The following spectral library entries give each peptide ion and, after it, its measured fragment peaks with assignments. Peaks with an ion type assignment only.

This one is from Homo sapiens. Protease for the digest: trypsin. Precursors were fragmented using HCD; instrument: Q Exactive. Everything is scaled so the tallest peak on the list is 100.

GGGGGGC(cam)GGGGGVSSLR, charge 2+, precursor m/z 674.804
```text
115.050 = 11 b2
133.043 = 14 Imm-C(cam)
172.072 = 12 b3
175.119 = 23 y1
201.099 = 9 a4
218.060 = 6 int. GC(cam)
229.093 = 16 b4
275.081 = 9 int. GGC(cam)
286.114 = 16 b5
288.202 = 7 y2
325.126 = 19 b6-H2O
343.136 = 12 b6
375.235 = 15 y3
462.267 = 34 y4
485.158 = 15 b7-H2O
503.164 = 3 b7
503.737 = 7 y11++
542.182 = 6 b8-H2O
599.201 = 4 b9-H2O
617.783 = 6 y15++
618.360 = 13 y6
665.795 = 7 p-H2O++
732.402 = 30 y8
789.422 = 43 y9
846.443 = 100 y10
1006.467 = 28 y11
1063.496 = 17 y12
```
Match confidence: 99%

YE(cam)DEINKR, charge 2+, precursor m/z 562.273
```text
102.055 = 4 Imm-E
136.076 = 100 Imm-Y
175.119 = 19 y1
217.083 = 4 int. DE-CO
245.077 = 4 int. DE
302.101 = 4 int. E(cam)D
303.215 = 4 y2
322.140 = 34 a2
350.135 = 16 b2
417.256 = 6 y3
465.163 = 3 b3
471.737 = 3 y7-H2O++
480.742 = 5 y7++
530.341 = 9 y4
659.386 = 11 y5
774.410 = 53 y6
960.477 = 13 y7
```
Match confidence: 90%